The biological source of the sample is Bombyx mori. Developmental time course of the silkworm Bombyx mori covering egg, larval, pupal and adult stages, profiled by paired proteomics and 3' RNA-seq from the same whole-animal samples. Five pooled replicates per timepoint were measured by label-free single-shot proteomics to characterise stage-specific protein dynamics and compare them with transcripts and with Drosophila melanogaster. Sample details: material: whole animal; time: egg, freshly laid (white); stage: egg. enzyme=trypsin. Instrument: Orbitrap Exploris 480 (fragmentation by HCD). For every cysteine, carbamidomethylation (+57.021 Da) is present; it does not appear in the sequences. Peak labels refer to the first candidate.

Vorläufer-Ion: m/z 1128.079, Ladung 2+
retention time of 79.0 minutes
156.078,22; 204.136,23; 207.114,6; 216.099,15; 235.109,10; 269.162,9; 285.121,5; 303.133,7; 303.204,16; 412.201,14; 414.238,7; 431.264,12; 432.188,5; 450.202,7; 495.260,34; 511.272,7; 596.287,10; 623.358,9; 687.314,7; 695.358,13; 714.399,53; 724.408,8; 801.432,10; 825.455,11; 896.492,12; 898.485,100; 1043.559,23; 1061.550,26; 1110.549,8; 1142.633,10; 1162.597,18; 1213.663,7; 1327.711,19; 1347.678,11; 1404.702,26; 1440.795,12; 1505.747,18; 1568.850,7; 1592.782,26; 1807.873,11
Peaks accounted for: {"156.078": "y1+", "269.162": "y2+", "495.260": "y4+", "623.358": "y5+", "724.408": "y6+", "825.455": "y7+", "896.492": "y8+", "1043.559": "y9+", "1142.633": "y10+", "1213.663": "y11+", "1327.711": "y12+", "1440.795": "y13+", "1568.850": "y14+", "687.314": "b7+"}
Best hit: SATQGNQQINAVFATTKPEIH
Estimated probability: 0.99
Other contenders: nothing close
Mods: none | Monoisotopic mass: 2254.1342 Da | Bonds covered: 13 of 20 | Termini: one end was not made by the enzyme